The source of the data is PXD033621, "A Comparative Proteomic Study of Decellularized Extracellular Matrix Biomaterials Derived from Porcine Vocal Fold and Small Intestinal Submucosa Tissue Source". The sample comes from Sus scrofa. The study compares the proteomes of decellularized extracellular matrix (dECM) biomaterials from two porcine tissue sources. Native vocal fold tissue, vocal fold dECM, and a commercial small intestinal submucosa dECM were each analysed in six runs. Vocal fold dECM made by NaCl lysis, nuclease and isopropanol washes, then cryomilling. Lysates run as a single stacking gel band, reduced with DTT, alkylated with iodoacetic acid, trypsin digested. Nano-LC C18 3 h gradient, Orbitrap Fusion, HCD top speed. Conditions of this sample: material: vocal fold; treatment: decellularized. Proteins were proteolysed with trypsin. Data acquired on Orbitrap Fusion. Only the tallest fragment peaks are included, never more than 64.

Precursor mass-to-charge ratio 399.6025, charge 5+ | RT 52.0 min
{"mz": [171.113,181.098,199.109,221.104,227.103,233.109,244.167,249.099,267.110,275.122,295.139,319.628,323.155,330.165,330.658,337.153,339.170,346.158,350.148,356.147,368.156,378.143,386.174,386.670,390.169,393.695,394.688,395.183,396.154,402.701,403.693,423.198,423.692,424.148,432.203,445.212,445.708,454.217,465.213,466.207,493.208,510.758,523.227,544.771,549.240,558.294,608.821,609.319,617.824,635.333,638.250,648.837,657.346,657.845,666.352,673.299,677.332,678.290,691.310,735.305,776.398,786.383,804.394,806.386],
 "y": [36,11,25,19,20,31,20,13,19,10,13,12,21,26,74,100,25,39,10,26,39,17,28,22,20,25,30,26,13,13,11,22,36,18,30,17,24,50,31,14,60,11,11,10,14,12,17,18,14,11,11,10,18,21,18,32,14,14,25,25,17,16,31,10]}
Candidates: none found
Neutral mass: 1992.976 Da